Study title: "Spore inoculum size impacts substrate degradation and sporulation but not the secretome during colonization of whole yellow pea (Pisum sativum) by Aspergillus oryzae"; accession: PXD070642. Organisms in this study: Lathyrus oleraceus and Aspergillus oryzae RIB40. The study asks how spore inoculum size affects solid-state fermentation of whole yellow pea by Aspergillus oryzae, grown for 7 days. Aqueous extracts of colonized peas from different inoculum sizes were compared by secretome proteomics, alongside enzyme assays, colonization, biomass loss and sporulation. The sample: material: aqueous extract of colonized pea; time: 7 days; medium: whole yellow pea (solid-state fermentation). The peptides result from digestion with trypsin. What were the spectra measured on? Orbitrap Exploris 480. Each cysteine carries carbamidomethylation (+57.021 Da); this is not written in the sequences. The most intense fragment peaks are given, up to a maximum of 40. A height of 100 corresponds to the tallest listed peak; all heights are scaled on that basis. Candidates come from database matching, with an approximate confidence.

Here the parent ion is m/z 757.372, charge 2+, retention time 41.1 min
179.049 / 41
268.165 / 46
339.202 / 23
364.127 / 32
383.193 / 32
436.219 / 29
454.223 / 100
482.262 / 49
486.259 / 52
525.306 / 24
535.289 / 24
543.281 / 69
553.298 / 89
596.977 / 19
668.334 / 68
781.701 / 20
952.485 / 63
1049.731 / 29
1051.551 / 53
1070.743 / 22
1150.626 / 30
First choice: DGVRPVADAAVVNAC
Est. probability: 85%
Modifications: only the fixed ones
Molecular formula: C62H104N20O22S
Backbone bonds with an ion: 4 of 14
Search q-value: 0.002
Source protein: DNA, SC102 (AO090102000327, Q2UAM5)
Neutral mass: 1512.729 Da
Order taken from the database: D1-A10, N13-A14
Identified fragments: [(179.049, "y_1"), (268.165, "int(PVA)"), (364.127, "y_3"), (383.193, "int(PVAD)"), (952.485, "b_10"), (1051.551, "b_11"), (1150.626, "b_12")]